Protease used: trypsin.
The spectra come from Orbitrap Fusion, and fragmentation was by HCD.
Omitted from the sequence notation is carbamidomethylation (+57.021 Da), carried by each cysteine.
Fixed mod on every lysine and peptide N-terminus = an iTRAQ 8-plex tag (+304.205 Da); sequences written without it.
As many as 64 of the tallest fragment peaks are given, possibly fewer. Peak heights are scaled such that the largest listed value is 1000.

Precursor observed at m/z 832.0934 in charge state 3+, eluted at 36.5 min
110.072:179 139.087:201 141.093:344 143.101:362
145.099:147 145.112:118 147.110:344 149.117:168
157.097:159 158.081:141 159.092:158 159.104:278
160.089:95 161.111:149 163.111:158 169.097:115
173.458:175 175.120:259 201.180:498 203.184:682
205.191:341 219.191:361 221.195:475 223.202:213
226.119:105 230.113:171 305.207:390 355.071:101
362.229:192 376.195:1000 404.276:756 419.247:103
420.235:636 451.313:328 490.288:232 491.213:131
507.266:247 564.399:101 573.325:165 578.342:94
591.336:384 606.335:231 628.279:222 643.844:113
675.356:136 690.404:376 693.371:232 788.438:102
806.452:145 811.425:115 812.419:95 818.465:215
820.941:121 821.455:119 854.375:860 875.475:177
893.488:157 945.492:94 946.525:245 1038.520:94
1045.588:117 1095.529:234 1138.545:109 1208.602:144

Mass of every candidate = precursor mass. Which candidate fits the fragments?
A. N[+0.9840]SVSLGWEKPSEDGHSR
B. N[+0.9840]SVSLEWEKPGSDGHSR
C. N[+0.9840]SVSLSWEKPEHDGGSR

Candidate C: N[+0.9840]SVSLSWEKPEHDGGSR. Matches (b and y ions) = 6 for A, 6 for B and 14 for C.

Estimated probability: 98%
Peak identities: 175.120 -> y1, 160.089 -> y3^2+, 376.195 -> y4, 491.213 -> y5, 628.279 -> y6, 854.375 -> y8, 643.844 -> y9^2+, 420.235 -> b1, 507.266 -> b2, 606.335 -> b3, 693.371 -> b4, 806.452 -> b5, 893.488 -> b6, 1208.602 -> b8, 675.356 -> b4-18, 788.438 -> b5-18, 875.475 -> b6-18, 578.342 -> a3, 110.072 -> immonium H, 159.092 -> immonium W